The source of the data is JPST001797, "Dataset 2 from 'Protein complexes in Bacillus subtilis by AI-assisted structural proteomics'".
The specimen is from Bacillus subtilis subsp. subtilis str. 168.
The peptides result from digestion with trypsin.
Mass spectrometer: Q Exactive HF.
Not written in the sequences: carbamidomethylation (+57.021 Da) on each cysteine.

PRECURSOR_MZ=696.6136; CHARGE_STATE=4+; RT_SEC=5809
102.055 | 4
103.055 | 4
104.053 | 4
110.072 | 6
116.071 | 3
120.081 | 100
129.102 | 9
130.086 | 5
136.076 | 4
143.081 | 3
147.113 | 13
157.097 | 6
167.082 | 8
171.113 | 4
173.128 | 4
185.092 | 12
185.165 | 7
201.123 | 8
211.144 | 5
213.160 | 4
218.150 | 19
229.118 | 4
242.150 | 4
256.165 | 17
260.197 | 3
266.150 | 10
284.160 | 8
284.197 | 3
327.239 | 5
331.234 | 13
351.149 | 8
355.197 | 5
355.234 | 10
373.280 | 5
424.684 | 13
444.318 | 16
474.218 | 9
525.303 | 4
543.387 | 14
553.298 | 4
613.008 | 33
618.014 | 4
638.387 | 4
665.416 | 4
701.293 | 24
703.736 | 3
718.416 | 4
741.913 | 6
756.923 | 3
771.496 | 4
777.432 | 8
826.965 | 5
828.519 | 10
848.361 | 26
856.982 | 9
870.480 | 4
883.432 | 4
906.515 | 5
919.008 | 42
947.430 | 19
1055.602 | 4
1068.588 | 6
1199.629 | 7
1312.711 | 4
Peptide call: M(+15.99)PPSSNAFVPSVAGLIMGGHVVMDLLK
Confidence in the match: 0.99
Molecular formula: C124H203N31O35S3
Matched intensity: 67%
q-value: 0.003
Source protein: tRNA threonylcarbamoyladenosine dehydratase (tcdA, O32037)
Species: Bacillus subtilis
Residues the ladder does not order: M1-A7, G14-L15, G18-V21, V22-D24
Identified fragments: 120.08 imm F | 919.01 y18++ | 613.01 y18+++ | 848.36 b8 | 701.29 b7 | 947.43 b9 | 147.11 y1 | 185.09 internal PS | 266.15 internal VPS-H2O | 355.23 internal AGLI | 129.10 y1-H2O | 167.08 internal PS-H2O | 777.43 y15++ | 201.12 internal DL-CO | 284.16 internal VPS | 1199.63 y11 | 157.10 internal PS-CO | 741.91 y14++ | 110.07 imm H | 1068.59 y10 | 826.97 y16++ | 355.20 internal PSVA | 130.09 y1-NH3 | 373.28 y3 | 870.48 y17++ | 171.11 internal VA | 525.30 internal PSVAGL | 242.15 internal AGL | 229.12 internal DL | 104.05 imm M | 1312.71 y12 | 718.42 y6 | 883.43 b9-CH4SO | 284.20 internal GLI | 260.20 y2